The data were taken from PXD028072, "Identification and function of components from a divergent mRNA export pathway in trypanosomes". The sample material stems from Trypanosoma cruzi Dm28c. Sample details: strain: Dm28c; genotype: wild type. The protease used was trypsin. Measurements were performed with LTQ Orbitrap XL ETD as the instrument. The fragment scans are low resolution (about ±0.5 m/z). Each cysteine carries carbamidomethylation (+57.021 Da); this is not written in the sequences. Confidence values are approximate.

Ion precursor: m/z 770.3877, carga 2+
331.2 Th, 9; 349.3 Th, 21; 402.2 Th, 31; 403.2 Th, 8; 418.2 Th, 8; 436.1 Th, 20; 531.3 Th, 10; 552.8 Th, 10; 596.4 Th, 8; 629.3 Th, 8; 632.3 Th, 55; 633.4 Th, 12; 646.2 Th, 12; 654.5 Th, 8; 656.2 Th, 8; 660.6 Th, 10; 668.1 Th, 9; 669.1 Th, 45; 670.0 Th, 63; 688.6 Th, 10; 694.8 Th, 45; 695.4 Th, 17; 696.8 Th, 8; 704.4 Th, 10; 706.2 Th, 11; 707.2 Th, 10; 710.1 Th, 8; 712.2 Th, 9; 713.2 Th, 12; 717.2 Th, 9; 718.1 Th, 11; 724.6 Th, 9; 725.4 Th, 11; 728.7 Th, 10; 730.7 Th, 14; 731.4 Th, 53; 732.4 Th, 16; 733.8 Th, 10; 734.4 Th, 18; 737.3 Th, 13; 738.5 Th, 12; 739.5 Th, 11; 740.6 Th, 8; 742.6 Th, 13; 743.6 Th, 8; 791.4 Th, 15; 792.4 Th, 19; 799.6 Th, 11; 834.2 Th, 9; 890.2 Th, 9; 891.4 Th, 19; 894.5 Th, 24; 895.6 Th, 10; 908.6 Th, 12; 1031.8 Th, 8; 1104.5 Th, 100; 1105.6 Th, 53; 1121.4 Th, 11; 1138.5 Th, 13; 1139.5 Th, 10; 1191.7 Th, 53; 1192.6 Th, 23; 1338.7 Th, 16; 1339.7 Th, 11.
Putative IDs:
1. NSFSPLYVTEPASK (99%)
Modified residues: none | Elemental formula: C70H106N16O23 | Explained intensity: 64% | Bonds covered: 8 of 13 | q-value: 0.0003 | Organism: Trypanosoma cruzi | Stretches of unproven order: N1-S2, P5-L6, P11-K14
Fragment assignments:
331.2 Th, 9 b3-H2O; 349.3 Th, 21 b3; 402.2 Th, 31 y4; 403.2 Th, 8 y4 13C; 418.2 Th, 8 b4-H2O; 436.1 Th, 20 b4; 531.3 Th, 10 y5; 552.8 Th, 10 y10++; 596.4 Th, 8 y11++; 629.3 Th, 8 b6-NH3; 632.3 Th, 55 y6; 633.4 Th, 12 y6 13C; 646.2 Th, 12 b6; 654.5 Th, 8 ?; 656.2 Th, 8 ?; 660.6 Th, 10 ?; 668.1 Th, 9 ?; 669.1 Th, 45 ?; 670.0 Th, 63 y12++; 688.6 Th, 10 ?; 694.8 Th, 45 ?; 695.4 Th, 17 ?; 696.8 Th, 8 ?; 704.4 Th, 10 ?; 706.2 Th, 11 ?; 707.2 Th, 10 ?; 710.1 Th, 8 ?; 712.2 Th, 9 ?; 713.2 Th, 12 ?; 717.2 Th, 9 ?; 718.1 Th, 11 ?; 724.6 Th, 9 ?; 725.4 Th, 11 ?; 728.7 Th, 10 ?; 730.7 Th, 14 ?; 731.4 Th, 53 y7; 732.4 Th, 16 y7 13C; 733.8 Th, 10 ?; 734.4 Th, 18 ?; 737.3 Th, 13 ?; 738.5 Th, 12 ?; 739.5 Th, 11 ?; 740.6 Th, 8 ?; 742.6 Th, 13 ?; 743.6 Th, 8 ?; 791.4 Th, 15 b7-H2O; 792.4 Th, 19 b7-NH3; 799.6 Th, 11 ?; 834.2 Th, 9 ?; 890.2 Th, 9 ?; 891.4 Th, 19 b8-NH3; 894.5 Th, 24 y8; 895.6 Th, 10 y8 13C; 908.6 Th, 12 b8; 1031.8 Th, 8 ?; 1104.5 Th, 100 y10; 1105.6 Th, 53 y10 13C; 1121.4 Th, 11 b10-NH3; 1138.5 Th, 13 b10; 1139.5 Th, 10 b10 13C; 1191.7 Th, 53 y11; 1192.6 Th, 23 y11 13C; 1338.7 Th, 16 y12; 1339.7 Th, 11 y12 13C.